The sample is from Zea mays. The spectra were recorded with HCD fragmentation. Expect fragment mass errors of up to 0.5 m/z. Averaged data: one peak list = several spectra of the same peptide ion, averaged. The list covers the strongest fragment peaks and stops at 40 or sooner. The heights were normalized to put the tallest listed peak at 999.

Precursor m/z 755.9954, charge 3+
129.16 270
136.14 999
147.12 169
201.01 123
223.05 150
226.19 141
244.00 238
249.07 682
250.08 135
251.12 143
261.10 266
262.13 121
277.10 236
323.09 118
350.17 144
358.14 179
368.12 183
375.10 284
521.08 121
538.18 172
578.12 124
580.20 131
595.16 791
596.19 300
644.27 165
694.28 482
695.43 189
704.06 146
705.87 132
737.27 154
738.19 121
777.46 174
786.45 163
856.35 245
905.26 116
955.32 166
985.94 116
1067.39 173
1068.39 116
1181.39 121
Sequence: YLTEHPDPN(deam)NENM(ox)VGYNNK (medium) or YLTEHPDPNN(deam)ENM(ox)VGYNNK (very low) or YLTEHPDPNNEN(deam)M(ox)VGYNNK (very low)
These differ only in where the modification sits.
Annotated peaks for the first candidate:
Imm-Y: 136.14
y1: 147.12
y2-NH3: 244.00
a2: 249.07
y2: 261.10
b2: 277.10
b5++: 323.09
a3: 350.17
y3-NH3: 358.14
y3: 375.10
y4-NH3: 521.08
y4: 538.18
y5-NH3: 578.12
y5: 595.16
y5 M+1: 596.19
b5: 644.27
y6: 694.28
y6 M+1: 695.43
y12++: 705.87
b7: 856.35
y8: 955.32
y9-NH3: 1067.39
y10-NH3: 1181.39